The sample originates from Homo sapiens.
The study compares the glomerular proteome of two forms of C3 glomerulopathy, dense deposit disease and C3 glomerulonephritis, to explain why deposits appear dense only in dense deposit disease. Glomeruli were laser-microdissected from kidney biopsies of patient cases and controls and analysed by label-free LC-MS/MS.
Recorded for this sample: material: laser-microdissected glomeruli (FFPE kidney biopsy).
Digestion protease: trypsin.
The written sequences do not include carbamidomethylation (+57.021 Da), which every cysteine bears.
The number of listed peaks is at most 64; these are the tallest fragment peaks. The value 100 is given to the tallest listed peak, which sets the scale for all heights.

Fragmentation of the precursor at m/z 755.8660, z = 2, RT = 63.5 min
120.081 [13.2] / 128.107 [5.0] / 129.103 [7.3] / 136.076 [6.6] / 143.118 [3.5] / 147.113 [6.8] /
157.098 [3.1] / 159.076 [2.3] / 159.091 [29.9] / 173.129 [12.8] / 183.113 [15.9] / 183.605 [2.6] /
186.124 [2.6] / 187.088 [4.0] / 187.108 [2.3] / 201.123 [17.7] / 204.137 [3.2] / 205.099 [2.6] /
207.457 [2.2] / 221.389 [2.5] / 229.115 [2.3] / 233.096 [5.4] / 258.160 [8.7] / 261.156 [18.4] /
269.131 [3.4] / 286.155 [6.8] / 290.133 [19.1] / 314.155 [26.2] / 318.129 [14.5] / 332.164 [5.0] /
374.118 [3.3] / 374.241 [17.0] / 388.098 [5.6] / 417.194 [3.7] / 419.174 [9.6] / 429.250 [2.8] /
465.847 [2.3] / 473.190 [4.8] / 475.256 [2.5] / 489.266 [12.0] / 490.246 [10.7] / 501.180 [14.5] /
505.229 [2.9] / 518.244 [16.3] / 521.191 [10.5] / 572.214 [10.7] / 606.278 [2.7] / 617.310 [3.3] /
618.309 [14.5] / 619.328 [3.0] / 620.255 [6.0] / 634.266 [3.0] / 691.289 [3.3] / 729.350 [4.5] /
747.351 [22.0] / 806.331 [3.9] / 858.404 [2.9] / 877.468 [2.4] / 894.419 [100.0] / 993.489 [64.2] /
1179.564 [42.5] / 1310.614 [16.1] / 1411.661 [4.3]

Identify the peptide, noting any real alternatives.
{"VTMWVFEEDIGGK": "99%"}

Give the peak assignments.
894.419 y8 | 993.489 y9 | 1179.564 y10 | 159.091 imm(W) | 314.155 b3-H2O | 747.351 y7 | 290.133 int MW-CO | 261.156 y3 | 201.123 b2 | 374.241 y4 | 518.244 b4 | 1310.614 y11 | 183.113 b2-H2O | 618.309 y6 | 318.129 int MW | 120.081 imm(F) | 173.129 a2 | 489.266 y5 | 490.246 a4 | 521.191 int FEED | 419.174 int TMW | 258.160 int WV-CO | 129.103 y1-H2O | 147.113 y1 | 286.155 int WV | 233.096 int TM | 332.164 b3 | 729.350 y7-H2O | 1411.661 y12 | 417.194 int MWV | 617.310 b5 | 374.118 int EED | 204.137 y2 | 505.229 int VFEE | 186.124 y2-H2O | 205.099 int TM-CO | 187.108 y2-NH3

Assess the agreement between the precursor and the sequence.
From the calculated m/z, 755.8660, an error of +0.1 ppm follows.